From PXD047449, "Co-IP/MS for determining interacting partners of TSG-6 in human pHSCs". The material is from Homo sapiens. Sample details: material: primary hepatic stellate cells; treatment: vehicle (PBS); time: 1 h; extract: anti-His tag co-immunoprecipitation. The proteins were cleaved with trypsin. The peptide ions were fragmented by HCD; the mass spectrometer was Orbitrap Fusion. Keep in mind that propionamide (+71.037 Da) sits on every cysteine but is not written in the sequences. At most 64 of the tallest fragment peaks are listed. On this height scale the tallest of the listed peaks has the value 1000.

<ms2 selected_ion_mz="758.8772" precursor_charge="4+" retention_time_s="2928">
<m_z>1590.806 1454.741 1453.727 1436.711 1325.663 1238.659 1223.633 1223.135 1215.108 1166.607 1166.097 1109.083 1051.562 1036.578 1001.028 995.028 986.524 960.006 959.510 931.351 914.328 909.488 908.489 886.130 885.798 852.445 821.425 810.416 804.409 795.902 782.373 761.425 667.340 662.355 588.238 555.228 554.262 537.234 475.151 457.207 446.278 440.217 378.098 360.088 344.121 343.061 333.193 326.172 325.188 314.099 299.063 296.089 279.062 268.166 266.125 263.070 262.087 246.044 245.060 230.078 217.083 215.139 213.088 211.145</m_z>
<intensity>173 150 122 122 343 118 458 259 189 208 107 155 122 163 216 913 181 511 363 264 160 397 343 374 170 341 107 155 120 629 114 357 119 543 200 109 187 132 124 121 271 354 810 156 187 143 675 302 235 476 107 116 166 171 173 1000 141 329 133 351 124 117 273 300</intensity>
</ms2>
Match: N[Deamidated]M[Oxidation]DPLNDNIATLLHQSSDKFVSELWK
ID confidence: 0.98
Molecular formula: C133H206N34O45S
Monoisotopic mass: 3031.4597 Da
Precursor error: +6.6 ppm
Backbone bonds with an ion: 19 of 25
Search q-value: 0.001
Neutral mass: 3031.480 Da
Order not shown by the fragments: N1-M2, D7-N8, T11-L12, S17-D18, S22-E23, W25-K26
Fragment matches: 263.070 (b2) | 995.028 (y17²⁺) | 378.098 (b3) | 333.193 (y2) | 795.902 (y13²⁺) | 662.355 (y5) | 960.006 (y16²⁺+i) | 314.099 (b3-CH4SO) | 1223.633 (y21²⁺+i) | 909.488 (y7+i) | 886.130 (y23³⁺+i) | 959.510 (y16²⁺) | 761.425 (y6) | 440.217 (internal DPLN) | 230.078 (internal ND) | 908.489 (y7) | 1325.663 (y11) | 852.445 (y14²⁺) | 246.044 (b2-NH3) | 326.172 (internal DPL) | 211.145 (internal PL) | 213.088 (internal DP) | 446.278 (y3) | 931.351 (b8) | 1223.135 (y21²⁺) | 325.188 (internal PLN) | 1166.607 (y20²⁺+i) | 588.238 (b5) | 344.121 (internal NDN) | 554.262 (internal PLNDN) | 986.524 (y17-NH3²⁺) | 1590.806 (y13) | 266.125 (internal HQ) | 885.798 (y23³⁺) | 1036.578 (y8) | 914.328 (b8-NH3) | 360.088 (b3-H2O) | 1454.741 (y12+i) | 245.060 (b2-H2O) | 475.151 (b4) | 217.083 (internal SE) | 1051.562 (y18²⁺) | 1436.711 (y12-NH3) | 1453.727 (y12) | 457.207 (internal LNDN) | 667.340 (internal PLNDNI) | 1238.659 (y10) | 215.139 (internal TL) | 1166.097 (y20²⁺)